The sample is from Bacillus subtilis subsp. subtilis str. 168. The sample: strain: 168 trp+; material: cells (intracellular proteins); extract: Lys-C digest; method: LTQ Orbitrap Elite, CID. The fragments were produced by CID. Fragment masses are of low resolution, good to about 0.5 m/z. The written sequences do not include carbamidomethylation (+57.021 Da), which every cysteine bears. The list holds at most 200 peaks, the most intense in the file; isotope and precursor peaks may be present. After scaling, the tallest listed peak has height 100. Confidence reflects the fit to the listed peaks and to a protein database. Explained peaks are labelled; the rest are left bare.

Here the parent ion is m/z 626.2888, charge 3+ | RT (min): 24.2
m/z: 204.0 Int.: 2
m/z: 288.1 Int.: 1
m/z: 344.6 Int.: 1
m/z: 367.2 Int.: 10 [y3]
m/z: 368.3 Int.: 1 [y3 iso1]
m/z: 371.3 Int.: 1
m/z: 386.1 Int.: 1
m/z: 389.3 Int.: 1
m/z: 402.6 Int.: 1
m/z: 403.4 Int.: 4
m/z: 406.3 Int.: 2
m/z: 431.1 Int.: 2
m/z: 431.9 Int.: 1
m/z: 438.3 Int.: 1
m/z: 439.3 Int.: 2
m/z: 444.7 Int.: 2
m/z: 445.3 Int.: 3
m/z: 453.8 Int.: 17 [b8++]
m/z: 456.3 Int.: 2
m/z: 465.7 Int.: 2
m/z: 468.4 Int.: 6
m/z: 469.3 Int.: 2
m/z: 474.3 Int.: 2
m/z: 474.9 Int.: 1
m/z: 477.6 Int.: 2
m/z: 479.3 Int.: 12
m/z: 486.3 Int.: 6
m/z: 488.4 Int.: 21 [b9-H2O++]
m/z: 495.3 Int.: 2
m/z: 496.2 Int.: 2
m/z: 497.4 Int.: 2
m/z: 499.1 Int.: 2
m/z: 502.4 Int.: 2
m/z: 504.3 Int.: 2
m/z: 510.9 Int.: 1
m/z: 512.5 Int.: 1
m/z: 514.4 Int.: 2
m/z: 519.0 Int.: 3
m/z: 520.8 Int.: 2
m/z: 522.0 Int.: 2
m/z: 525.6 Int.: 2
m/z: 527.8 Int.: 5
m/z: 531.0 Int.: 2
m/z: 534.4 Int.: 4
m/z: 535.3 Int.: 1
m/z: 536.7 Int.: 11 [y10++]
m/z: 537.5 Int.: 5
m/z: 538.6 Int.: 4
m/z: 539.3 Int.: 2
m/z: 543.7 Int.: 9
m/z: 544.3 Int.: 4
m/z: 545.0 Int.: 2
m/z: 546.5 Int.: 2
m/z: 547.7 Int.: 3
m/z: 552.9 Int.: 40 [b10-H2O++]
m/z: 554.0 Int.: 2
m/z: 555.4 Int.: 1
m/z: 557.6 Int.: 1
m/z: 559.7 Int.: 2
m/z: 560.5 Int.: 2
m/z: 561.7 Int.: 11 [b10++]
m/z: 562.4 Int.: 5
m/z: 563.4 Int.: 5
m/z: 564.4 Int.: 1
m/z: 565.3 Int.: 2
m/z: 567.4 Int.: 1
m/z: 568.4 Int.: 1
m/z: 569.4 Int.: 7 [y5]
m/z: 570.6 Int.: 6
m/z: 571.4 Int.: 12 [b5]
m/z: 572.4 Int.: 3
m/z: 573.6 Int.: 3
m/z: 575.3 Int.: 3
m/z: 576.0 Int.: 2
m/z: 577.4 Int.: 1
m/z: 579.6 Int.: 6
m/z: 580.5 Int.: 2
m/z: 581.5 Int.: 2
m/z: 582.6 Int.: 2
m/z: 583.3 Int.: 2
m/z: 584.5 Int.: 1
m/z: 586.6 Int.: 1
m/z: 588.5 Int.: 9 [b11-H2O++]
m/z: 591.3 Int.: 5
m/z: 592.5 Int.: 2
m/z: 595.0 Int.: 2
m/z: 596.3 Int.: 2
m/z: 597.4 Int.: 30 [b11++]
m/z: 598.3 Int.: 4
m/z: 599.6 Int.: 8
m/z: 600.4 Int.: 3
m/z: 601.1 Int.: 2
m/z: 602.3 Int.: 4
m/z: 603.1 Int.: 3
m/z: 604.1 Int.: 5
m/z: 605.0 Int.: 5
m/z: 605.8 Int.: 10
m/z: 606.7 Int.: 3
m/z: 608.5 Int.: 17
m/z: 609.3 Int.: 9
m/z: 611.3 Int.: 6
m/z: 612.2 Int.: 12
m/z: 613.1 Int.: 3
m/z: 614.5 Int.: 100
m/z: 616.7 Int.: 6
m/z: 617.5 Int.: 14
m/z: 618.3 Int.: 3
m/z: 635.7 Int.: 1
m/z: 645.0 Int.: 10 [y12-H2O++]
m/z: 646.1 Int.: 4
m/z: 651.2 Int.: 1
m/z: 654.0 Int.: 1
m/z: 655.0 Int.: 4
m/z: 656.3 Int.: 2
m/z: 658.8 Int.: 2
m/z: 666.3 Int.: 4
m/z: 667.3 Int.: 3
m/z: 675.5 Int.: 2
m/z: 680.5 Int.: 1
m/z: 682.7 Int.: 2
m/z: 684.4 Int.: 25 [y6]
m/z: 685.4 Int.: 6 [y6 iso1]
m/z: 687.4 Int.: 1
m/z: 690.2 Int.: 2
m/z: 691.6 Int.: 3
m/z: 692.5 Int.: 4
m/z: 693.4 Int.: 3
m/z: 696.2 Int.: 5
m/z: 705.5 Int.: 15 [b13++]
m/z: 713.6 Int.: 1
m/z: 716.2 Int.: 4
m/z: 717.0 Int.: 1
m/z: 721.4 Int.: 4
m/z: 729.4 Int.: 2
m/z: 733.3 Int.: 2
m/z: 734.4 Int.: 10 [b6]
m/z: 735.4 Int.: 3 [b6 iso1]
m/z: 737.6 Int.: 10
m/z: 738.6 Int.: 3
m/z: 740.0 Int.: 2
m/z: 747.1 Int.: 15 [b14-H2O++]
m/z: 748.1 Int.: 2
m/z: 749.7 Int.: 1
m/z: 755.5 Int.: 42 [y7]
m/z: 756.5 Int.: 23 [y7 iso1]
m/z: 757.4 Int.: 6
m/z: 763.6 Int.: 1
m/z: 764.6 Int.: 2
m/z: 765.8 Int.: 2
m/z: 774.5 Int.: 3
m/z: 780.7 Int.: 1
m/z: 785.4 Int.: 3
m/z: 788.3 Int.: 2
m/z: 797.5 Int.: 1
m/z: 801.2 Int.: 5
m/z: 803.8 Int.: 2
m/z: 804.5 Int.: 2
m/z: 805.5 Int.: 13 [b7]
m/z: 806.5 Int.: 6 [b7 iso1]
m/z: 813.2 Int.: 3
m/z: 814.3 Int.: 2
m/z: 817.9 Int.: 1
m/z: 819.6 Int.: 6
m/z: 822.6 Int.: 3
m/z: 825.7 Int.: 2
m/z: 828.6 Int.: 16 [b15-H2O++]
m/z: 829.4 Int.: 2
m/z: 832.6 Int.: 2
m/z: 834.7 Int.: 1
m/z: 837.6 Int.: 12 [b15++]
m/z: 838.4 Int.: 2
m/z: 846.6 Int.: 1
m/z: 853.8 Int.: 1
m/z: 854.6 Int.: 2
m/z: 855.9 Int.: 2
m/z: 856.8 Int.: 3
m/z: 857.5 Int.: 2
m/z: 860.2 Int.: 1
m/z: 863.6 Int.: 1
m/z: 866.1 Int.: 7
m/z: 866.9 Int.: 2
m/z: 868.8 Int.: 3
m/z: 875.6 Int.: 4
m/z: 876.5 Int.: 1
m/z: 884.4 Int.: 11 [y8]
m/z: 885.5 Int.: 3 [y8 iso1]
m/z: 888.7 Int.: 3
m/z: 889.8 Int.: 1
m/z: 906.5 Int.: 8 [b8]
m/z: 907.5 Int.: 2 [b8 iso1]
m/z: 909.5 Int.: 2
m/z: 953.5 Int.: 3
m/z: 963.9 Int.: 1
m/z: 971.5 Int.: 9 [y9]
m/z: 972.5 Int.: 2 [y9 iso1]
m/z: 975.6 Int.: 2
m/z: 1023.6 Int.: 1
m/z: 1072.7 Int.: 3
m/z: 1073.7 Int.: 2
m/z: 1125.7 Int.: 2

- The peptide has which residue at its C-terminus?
  Lysine (K)

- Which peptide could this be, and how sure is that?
  RADIDYATSEADTTYGK
How sure: 0.99

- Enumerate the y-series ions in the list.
  y3, y5, y6, y7, y8, y9 and y10.

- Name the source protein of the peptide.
  Small ribosomal subunit protein uS3 (rpsC, P21465), residues 178 to 194.

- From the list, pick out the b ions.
  b5, b6, b7, b8, b10, b11, b13 and b15.

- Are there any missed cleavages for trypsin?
  1 altogether: after R1.